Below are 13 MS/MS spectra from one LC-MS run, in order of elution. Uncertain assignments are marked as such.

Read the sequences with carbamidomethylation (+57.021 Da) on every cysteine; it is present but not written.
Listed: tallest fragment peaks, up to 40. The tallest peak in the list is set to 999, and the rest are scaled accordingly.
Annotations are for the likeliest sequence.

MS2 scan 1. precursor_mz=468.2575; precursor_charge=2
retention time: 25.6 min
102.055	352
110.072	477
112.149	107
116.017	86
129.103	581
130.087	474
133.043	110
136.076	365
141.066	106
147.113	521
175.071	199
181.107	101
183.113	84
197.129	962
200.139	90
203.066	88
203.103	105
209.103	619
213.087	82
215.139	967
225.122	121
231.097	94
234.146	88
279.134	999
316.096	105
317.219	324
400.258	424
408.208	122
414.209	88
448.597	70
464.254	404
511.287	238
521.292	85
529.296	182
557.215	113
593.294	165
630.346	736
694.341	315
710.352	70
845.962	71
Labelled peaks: y1 (147.113), y2 (234.146), y4 (408.208), y5 (521.292), b2 (203.066), y1-H2O (129.103), y1-NH3 (130.087), a2 (175.071)
Proposed peptide: DSVIISSSK, 0.90

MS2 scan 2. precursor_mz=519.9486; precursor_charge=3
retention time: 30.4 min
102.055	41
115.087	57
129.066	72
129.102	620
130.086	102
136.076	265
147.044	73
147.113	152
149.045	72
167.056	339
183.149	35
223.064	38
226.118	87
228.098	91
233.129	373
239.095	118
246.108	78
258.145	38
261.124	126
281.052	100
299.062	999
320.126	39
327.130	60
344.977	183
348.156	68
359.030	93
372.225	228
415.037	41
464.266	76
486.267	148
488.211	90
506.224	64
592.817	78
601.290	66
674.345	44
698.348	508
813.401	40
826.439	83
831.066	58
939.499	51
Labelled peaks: y1 (147.113), y3 (372.225), y4 (486.267), y5 (601.290), y6 (698.348), y7 (826.439), y11^2 (592.817), y12^2 (674.345), y1-H2O (129.102), y1-NH3 (130.086), y2-NH3 (258.145), a2 (183.149), int. SSA-H2O (228.098), int. SSA (246.108), int. PDN (327.130), int. PYS (348.156), int. PYSSA (506.224), immonium Y (136.076)
Proposed peptide: IPYSSAIKPDNPQK, 0.99

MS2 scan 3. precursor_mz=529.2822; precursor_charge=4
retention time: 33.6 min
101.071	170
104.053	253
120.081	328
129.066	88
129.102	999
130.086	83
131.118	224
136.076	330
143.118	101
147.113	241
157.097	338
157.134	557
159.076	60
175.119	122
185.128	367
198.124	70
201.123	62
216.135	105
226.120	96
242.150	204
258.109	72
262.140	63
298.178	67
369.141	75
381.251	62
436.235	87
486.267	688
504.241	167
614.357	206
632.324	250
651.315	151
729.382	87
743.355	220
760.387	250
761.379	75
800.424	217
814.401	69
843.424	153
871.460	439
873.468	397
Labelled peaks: y1 (147.113), y5 (486.267), y6 (614.357), y7 (729.382), y8 (800.424), y9 (871.460), y9^2 (436.235), b2 (157.097), y1-NH3 (130.086), a2 (129.102), int. GA-CO (101.071), int. GA (129.066), int. AS (159.076), int. SK-H2O (198.124), int. SL (201.123), int. SK (216.135), int. AVA (242.150), int. AAD (258.109), int. PSL (298.178), immonium M (104.053)
Proposed peptide: VGASDSKPSLMAVAADKPNAGK, 0.90

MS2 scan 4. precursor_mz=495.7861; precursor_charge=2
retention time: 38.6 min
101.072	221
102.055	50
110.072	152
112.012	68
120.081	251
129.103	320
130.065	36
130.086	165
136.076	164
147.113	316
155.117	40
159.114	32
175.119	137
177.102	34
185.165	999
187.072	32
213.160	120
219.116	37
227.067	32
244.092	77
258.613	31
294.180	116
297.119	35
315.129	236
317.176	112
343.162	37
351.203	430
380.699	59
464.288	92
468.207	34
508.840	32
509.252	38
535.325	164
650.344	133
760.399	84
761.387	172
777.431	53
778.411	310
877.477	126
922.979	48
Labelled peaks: y1 (147.113), y2 (294.180), y3 (351.203), y4 (464.288), y5 (535.325), y6 (650.344), y7 (778.411), y8 (877.477), b2 (213.160), y1-H2O (129.103), y1-NH3 (130.086), y7-H2O (760.399), y7-NH3 (761.387), y7-H2O^2 (380.699), a2 (185.165), int. DA (187.072), int. QD (244.092), int. QDA (315.129), int. VQD (343.162), immonium Q (101.072), immonium F (120.081)
Proposed peptide: LVQDAIGFK, 0.99

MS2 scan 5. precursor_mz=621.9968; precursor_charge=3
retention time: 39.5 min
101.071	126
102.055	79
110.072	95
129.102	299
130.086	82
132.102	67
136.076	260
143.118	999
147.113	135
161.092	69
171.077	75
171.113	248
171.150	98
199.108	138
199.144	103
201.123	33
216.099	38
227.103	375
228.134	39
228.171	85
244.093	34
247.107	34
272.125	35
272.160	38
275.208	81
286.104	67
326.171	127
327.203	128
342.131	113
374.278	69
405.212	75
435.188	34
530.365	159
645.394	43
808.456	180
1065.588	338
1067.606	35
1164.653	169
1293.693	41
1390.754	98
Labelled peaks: y1 (147.113), y2 (275.208), y3 (374.278), y5 (530.365), y6 (645.394), y7 (808.456), y10 (1065.588), y11 (1164.653), y12 (1293.693), y13 (1390.754), b2 (171.113), b3 (272.160), y1-H2O (129.102), y1-NH3 (130.086), a2 (143.118), int. VV-CO (171.150), int. PE-CO (199.108), int. VV (199.144), int. TV (201.123), int. PE (227.103), int. VK (228.171), int. DGV (272.125), int. PEV (326.171), int. DPE (342.131), int. VYDG (435.188), immonium E (102.055), immonium Y (136.076)
Proposed peptide: GITSDPEVGTVYDGVVKK, 0.99

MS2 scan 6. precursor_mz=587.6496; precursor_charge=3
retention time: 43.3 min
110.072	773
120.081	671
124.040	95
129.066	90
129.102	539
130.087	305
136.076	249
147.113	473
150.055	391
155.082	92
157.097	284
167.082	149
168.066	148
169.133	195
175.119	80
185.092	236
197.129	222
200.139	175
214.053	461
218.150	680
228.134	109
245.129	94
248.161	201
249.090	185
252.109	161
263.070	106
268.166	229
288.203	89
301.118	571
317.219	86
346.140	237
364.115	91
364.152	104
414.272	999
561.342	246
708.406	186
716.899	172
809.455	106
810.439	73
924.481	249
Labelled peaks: y1 (175.119), y2 (288.203), y13^2 (716.899), b2 (129.066), immonium F (120.081)
Proposed peptide: AGAEGTAVSFIRPSEIR, 0.90
Apparently also in the isolation window: TM[Oxidation]DTFFPVAK (2+), giving y1 (147.113), y2 (218.150), b2 (249.090), y3 (317.219), b3 (364.115), y4 (414.272), y5 (561.342), y6 (708.406), y7 (809.455), y8 (924.481)

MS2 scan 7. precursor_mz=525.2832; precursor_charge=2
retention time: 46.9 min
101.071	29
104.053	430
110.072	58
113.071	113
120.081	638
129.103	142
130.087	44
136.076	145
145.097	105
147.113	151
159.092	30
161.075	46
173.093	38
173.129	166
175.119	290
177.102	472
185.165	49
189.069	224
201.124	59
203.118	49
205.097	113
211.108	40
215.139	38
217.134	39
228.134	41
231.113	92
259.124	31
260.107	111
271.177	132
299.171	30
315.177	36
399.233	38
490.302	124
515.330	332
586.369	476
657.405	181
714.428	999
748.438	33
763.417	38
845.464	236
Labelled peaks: y1 (175.119), y5 (515.330), y6 (586.369), y7 (657.405), y8 (714.428), y9 (845.464), b2 (205.097), y2-NH3 (271.177), a2 (177.102), int. MG-CO (161.075), int. MG (189.069), int. GGI (228.134), int. MGA (260.107), int. AGGI (299.171), immonium M (104.053), immonium F (120.081)
Proposed peptide: GFMGAAGGIIR, 0.99

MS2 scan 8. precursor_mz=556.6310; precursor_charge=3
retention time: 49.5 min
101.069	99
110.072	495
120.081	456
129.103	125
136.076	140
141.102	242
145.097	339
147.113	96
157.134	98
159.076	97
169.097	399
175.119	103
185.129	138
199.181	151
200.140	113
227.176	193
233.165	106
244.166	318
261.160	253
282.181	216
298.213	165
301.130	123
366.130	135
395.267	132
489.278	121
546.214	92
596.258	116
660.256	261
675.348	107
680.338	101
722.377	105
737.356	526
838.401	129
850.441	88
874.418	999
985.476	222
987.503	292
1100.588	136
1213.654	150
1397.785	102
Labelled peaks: y1 (175.119), y4 (489.278), y6 (675.348), y7 (838.401), y8 (985.476), b2 (159.076), immonium F (120.081), immonium Y (136.076)
Proposed peptide: SANIALIFYADGEKR, 0.90
Apparently also in the isolation window: TAPAILLIHGYTGSPR (3+), giving y6 (680.338), y7 (737.356), y8 (874.418), y9 (987.503), y10 (1100.588), y13 (1397.785)

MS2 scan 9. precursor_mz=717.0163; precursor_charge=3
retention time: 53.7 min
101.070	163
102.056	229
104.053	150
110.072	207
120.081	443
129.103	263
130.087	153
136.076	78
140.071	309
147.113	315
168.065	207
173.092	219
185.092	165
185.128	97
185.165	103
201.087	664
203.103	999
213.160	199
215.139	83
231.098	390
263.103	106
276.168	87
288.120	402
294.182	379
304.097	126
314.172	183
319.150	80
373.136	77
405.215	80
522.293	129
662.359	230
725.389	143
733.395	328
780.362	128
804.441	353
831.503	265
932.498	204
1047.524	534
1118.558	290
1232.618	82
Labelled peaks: y1 (147.113), y2 (294.182), y4 (522.293), y7 (831.503), b2 (231.098), b3 (288.120), y1-H2O (129.103), y1-NH3 (130.087), y3-H2O (405.215), a2 (203.103), int. VI-CO (185.165), int. VI (213.160), int. DF (263.103), int. GMD (304.097), immonium Q (101.070), immonium E (102.056), immonium M (104.053), immonium H (110.072), immonium F (120.081)
Proposed peptide: TEGMDFAVSDHQPVIVEFK, 0.90

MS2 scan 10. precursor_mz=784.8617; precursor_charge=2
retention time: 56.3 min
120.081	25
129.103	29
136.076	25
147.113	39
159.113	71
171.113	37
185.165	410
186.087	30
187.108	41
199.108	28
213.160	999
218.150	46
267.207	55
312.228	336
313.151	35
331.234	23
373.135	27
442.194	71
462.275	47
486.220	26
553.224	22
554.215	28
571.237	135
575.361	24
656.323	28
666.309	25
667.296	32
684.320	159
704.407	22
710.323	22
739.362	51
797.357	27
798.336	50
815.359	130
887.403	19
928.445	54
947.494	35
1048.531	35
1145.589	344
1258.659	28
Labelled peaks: y1 (147.113), y7 (887.403), b2 (187.108), y1-H2O (129.103), a2 (159.113), immonium F (120.081), immonium Y (136.076)
Proposed peptide: SVGQYFIGYM[Oxidation]EMK, 0.45; SVGQYFIGYMEM[Oxidation]K, 0.45
Too few site-determining ions to place the modification firmly.
Apparently also in the isolation window: VLVIPTNEELMIAK (2+), giving b2 (213.160), y2 (218.150), b3 (312.228), y3 (331.234), y4 (462.275), y5 (575.361), y9 (1048.531), y10 (1145.589)

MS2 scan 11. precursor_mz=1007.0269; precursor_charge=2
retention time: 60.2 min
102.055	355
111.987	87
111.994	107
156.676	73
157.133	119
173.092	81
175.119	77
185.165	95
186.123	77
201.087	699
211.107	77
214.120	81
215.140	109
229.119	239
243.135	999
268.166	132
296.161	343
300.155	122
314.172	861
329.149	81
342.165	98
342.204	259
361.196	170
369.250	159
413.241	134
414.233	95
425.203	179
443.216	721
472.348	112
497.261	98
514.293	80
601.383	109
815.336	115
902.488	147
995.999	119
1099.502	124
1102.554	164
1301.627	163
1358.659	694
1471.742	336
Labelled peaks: y4 (472.348), y5 (601.383), y8 (902.488), y10 (1102.554), y14 (1358.659), y15 (1471.742), b2 (201.087), b3 (314.172), b4 (443.216), b3-H2O (296.161), b4-H2O (425.203), a1 (102.055), a2 (173.092), int. EV-H2O (211.107), int. AAA (214.120), int. LE-CO (215.140), int. EV (229.119), int. LE (243.135), int. LEV (342.204), int. ALEV (413.241)
Proposed peptide: EALEVLGGAAAEGDEELLVK, 0.90

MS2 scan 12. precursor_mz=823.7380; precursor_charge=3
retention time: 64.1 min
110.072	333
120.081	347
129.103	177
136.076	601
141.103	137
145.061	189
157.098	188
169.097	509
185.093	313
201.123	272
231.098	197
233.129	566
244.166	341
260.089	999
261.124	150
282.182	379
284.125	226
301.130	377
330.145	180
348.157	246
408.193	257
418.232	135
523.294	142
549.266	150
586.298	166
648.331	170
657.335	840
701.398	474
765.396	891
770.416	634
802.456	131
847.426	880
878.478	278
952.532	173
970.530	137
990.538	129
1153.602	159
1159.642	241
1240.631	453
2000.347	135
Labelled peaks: y5 (549.266), y6 (648.331), y8 (847.426), b2 (231.098), immonium F (120.081)
Proposed peptide: TENLEFGTGAVAAM[Oxidation]TLAQVASESR, 0.60
Apparently also in the isolation window: SGDLDPAILPFIM[Oxidation]NK (2+), giving b2 (145.061), b3 (260.089), y3 (408.193), y6 (765.396), y7 (878.478)

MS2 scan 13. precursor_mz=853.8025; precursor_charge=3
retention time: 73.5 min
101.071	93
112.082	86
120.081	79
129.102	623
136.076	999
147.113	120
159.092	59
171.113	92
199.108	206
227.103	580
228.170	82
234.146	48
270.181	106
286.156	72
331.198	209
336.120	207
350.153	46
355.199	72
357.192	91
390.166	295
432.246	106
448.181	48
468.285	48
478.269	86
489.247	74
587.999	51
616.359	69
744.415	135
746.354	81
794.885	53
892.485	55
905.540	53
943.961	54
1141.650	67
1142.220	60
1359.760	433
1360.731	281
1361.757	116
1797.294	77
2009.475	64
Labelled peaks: y1 (147.113), y4 (432.246), y6 (616.359), y8 (892.485), y13 (1359.760), y14^2 (744.415), y1-H2O (129.102), a2 (101.071), int. VAV (270.181), int. PGTV (355.199), int. WVA (357.192), int. PEY (390.166), int. PGTVI (468.285), int. PEYWVA (746.354), immonium F (120.081), immonium Y (136.076), immonium W (159.092)
Proposed peptide: GAPEYWVAVVKPGTVIFELAGVEK, 0.90

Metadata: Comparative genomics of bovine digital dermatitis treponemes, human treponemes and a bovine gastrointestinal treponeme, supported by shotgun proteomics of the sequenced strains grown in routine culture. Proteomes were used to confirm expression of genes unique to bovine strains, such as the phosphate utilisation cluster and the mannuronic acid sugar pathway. The sample: organism: Treponema pedis; material: cell pellet. The protease used was trypsin. Note that the instrument was Q Exactive.